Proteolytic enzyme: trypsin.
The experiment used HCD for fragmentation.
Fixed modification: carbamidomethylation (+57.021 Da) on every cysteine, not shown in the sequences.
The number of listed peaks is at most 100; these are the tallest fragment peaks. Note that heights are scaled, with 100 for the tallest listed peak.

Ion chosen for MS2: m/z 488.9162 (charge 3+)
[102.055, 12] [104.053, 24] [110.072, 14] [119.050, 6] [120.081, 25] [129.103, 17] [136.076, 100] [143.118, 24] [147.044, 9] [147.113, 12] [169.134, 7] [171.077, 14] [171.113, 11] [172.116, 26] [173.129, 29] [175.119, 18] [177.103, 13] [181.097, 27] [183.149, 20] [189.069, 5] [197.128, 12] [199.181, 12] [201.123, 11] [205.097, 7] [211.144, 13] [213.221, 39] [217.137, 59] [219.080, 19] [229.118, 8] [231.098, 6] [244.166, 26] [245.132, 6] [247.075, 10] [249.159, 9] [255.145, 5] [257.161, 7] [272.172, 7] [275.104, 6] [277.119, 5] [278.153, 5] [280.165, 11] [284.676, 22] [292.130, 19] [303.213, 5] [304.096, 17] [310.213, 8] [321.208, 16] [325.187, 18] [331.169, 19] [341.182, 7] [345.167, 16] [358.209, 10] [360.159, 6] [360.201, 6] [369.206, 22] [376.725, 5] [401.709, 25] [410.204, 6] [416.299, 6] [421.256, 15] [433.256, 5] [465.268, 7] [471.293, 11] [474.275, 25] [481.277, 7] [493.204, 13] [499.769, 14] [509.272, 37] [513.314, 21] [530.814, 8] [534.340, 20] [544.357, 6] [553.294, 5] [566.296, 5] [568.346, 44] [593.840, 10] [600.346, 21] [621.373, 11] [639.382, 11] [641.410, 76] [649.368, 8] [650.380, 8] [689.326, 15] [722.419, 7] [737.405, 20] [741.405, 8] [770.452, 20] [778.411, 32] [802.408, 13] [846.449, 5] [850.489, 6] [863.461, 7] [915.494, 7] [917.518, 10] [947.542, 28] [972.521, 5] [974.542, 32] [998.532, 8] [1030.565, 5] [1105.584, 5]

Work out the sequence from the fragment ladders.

The neutral mass of the precursor (m/z 488.9162, 3+) is 1463.727 Da.

From a start of water plus a proton (19.018), the y ions read from the C-terminal end:
y1 147.113: +128.095 = K
y2 303.213: +156.100 = R
y3 416.299: +113.086 = L/I
y4 544.357: +128.058 = Q
y5 641.410: +97.053 = P
y6 770.452: +129.042 = E
y7 917.518: +147.066 = F
y8 974.542: +57.024 = G
y9 1105.584: +131.042 = M
Step from the final y ion to the whole peptide (MH+): 359.15 = a gap, left open

Stepping through the b ions from the N-terminus, beginning from a proton (1.007):
b2 245.132: +244.125 = possibly F + P, or L/I + M
b3 360.159: +115.027 = D

What the steps support is <gap 244.125>DMGFEPQLRK; they leave the rest open. Read L as L or I.

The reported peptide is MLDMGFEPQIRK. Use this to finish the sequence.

ML accounts for the 244.125 gap (calc. 244.125).
The peptide's calculated mass is 1463.726 Da.

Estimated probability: 0.99
Peak labels:
immonium E 102.055
immonium M 104.053
immonium F 120.081
y1-H2O 129.103
y1 147.113
a2 217.137
b2 245.132
y2 303.213
internal-DMG 304.096
y5^2+ 321.208
b3 360.159
y6-H2O^2+ 376.725
y3 416.299
y4 544.357
y9^2+ 553.294
y5 641.410
y6 770.452
y7 917.518
y8 974.542
y9 1105.584
Likely co-fragmented peptide: VAPEEHPVLLTEAPLNPK (4+, m/z 489.27): b2 171.113, y2 244.166, y3 358.209, y4 471.293, y5 568.346, y6 639.382, b9 972.521